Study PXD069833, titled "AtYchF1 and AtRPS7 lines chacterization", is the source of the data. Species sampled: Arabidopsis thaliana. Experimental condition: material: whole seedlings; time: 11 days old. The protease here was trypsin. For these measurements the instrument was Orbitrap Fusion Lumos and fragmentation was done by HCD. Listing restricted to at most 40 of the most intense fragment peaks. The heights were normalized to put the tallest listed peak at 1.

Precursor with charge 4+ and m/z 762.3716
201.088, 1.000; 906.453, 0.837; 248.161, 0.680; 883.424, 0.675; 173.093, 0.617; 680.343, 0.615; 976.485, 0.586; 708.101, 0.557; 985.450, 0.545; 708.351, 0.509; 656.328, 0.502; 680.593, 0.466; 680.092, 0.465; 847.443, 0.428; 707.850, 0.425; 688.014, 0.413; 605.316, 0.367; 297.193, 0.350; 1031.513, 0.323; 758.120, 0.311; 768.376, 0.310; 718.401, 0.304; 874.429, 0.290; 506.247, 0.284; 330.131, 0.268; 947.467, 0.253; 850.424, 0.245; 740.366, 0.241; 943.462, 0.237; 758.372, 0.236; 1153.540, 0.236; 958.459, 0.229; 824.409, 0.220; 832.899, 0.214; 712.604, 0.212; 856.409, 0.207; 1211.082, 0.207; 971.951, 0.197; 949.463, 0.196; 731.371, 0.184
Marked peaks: none
Likeliest peptide: unidentified